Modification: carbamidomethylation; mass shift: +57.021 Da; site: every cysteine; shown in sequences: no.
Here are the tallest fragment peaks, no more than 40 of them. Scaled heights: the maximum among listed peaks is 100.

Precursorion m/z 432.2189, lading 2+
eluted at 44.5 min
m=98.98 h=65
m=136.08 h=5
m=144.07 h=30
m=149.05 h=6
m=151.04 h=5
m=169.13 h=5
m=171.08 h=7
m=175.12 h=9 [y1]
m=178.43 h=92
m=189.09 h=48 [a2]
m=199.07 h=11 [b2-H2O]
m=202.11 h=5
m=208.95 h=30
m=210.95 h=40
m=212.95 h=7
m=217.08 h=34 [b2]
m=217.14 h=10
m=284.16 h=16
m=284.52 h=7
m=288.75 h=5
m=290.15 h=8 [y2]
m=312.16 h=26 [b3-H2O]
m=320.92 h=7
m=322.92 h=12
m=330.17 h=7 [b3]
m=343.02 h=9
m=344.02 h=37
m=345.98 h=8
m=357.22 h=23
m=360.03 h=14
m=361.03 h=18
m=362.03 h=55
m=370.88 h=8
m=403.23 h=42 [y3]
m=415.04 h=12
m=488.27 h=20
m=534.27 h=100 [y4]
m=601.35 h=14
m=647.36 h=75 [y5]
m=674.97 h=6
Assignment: DTLMIS[+27.9949]R - very likely, 90%
Molecular formula: C35H62N10O13S
Error: +1.6 ppm
Cleavages seen: 5 of 6
Observed mass: 862.423 Da
Order not fixed by the main ion series: D1-T2

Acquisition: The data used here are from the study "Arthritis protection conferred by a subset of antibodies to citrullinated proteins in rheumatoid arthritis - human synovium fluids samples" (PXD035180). The sample originates from Homo sapiens. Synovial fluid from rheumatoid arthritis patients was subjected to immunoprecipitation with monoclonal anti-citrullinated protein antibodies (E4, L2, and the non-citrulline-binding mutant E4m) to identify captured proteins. Sample conditions: material: synovial fluid, immunoprecipitated; clinical group: rheumatoid arthritis. The digestion used trypsin. Instrument used: Orbitrap Fusion Lumos. Fragmentation used: HCD.